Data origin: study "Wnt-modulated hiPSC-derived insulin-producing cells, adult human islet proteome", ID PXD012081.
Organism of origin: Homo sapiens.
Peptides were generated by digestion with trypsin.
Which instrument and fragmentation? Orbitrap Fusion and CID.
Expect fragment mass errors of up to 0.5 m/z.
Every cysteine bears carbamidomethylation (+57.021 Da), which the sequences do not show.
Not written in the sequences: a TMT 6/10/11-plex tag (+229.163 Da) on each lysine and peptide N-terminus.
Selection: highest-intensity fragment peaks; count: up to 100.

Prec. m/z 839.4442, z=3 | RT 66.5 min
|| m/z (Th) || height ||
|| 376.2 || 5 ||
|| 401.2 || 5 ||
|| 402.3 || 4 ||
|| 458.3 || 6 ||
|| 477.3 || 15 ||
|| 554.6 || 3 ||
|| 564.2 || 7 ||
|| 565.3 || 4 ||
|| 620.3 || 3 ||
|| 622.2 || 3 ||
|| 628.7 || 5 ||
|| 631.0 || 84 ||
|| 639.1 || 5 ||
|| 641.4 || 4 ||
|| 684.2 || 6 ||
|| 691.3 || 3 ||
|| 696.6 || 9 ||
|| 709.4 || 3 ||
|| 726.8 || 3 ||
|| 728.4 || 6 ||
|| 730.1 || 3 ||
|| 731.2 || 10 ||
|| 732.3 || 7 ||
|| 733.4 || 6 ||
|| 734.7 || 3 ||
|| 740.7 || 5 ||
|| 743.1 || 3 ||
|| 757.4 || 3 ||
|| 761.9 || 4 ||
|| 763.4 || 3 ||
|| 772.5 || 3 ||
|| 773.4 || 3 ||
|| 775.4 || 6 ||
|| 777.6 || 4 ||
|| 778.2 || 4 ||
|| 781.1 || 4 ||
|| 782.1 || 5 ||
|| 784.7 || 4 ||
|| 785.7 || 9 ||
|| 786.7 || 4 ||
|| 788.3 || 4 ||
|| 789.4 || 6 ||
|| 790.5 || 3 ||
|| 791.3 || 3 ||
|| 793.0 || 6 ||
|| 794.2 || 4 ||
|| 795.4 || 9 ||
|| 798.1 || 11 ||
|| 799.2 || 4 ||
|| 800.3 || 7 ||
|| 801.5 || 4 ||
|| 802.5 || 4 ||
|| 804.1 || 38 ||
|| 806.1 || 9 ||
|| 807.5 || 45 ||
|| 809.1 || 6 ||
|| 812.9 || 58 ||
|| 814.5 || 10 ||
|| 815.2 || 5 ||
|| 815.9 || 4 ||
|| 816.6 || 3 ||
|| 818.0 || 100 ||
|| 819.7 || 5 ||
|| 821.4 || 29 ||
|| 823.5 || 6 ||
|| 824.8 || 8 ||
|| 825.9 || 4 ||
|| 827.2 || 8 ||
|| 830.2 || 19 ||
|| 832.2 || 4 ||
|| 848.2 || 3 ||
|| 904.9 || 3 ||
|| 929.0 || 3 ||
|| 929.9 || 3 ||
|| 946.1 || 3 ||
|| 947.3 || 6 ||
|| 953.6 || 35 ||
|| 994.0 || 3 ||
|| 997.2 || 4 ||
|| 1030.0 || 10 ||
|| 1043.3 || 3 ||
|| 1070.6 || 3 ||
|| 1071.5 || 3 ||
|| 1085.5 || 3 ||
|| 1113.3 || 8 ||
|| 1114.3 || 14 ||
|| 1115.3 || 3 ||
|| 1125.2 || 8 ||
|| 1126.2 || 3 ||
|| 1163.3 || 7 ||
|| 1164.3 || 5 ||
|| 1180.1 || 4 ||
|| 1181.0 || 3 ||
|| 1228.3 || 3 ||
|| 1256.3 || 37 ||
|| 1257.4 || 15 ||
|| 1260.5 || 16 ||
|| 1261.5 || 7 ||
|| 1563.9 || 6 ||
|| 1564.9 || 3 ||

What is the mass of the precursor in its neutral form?
It comes to 2515.311 Da, via (m/z − 1.00728) × 3.

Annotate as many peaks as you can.
953.6,y6
477.3,y6 2+
1163.3,y8 +PL
1260.5,y9 +P
631.0,y9 2+
696.6,y10 2+ +M
804.1,y12 2+ +SQ
1030.0,y16 2+
684.2,b4
812.9,b5 +E
997.2,b7 +PS
1125.2,b8 +Q
1256.3,b9 +M
1126.2,b8 M+1
1164.3,y8 M+1
1257.4,b9 M+1
1261.5,y9 M+1

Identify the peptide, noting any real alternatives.
VEPEEPSQMPPLPQSHQK, 0.99

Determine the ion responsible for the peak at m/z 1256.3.
The m/z 1256.3 peak is b9, meaning the first 9 residues (VEPEEPSQM), charge 1+.

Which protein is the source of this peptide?
Homeobox and leucine zipper protein Homez (HOMEZ, Q8IX15), residues 183 to 200.

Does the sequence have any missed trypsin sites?
No.